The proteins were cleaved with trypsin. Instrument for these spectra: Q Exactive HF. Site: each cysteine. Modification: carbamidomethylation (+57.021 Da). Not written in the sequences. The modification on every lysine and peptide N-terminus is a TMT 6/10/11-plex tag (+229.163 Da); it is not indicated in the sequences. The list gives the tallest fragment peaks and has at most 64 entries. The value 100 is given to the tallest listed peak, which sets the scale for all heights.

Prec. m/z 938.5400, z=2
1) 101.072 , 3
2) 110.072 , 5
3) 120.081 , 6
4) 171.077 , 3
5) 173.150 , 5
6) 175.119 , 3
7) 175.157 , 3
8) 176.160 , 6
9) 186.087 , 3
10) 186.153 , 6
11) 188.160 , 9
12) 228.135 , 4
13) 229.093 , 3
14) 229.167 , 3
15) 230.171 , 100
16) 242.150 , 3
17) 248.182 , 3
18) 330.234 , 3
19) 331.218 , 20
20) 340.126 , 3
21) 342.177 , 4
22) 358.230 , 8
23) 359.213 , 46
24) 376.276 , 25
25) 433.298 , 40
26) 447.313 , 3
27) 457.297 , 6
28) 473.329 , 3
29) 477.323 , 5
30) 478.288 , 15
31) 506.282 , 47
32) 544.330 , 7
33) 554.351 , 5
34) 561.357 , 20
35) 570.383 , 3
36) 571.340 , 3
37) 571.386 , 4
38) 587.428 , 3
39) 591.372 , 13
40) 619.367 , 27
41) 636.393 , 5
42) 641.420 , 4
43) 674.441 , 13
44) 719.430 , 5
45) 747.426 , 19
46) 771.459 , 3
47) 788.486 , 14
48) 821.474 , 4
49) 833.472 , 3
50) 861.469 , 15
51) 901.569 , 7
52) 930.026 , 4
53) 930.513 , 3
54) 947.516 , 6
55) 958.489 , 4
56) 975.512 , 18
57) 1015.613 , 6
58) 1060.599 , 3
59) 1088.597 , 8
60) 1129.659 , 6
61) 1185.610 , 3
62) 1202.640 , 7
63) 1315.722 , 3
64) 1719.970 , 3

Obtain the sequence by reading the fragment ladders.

Given a precursor m/z of 938.5400 and a charge of 2+, the neutral mass equals 1875.065 Da.

y ladder (C-terminus first), start = water + proton (19.018):
y1 376.276: +357.258 = K(+229.16)
y2 433.298: +57.022 = G
y3 561.357: +128.059 = Q
y4 674.441: +113.084 = L/I
y5 788.486: +114.045 = N
y6 901.569: +113.083 = L/I
y7 1015.613: +114.044 = N
y8 1129.659: +114.046 = N
What is left from the last y ion to MH+: 746.41 = a stretch that the mass alone does not identify

The b series goes from the N-terminus, and its starting value is a proton (1.007):
b1 359.213: +358.206 = E with the terminal +229.16
b2 506.282: +147.069 = F
b3 619.367: +113.085 = L/I
b4 747.426: +128.059 = Q
b5 861.469: +114.043 = N
b6 975.512: +114.043 = N
b7 1088.597: +113.085 = L/I
b8 1202.640: +114.043 = N
b9 1315.722: +113.082 = L/I
The whole peptide (MH+ - H2O) lies 542.34 above the last b ion, matching a stretch that the mass alone does not identify

The peptide assignment is EFLQNNLNLQGK, for which the calculated mass is 1875.062 Da. The ladders do not distinguish L from I.

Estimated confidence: 99%
Peak labels: 101.072 [imm(Q)]; 120.081 [imm(F)]; 186.087 [internal QG]; 228.135 [internal NL]; 229.093 [internal NN]; 230.171 [intact tag]; 242.150 [internal LQ]; 331.218 [a1]; 342.177 [internal NNL]; 359.213 [b1]; 376.276 [y1]; 433.298 [y2]; 478.288 [a2]; 506.282 [b2]; 544.330 [y3-NH3]; 561.357 [y3]; 591.372 [a3]; 619.367 [b3]; 674.441 [y4]; 719.430 [a4]; 747.426 [b4]; 771.459 [y5-NH3]; 788.486 [y5]; 833.472 [a5]; 861.469 [b5]; 901.569 [y6]; 930.026 [precursor-NH3²⁺]; 947.516 [a6]; 958.489 [b6-NH3]; 975.512 [b6]; 1015.613 [y7]; 1060.599 [a7]; 1088.597 [b7]; 1129.659 [y8]; 1185.610 [b8-NH3]; 1202.640 [b8]; 1315.722 [b9]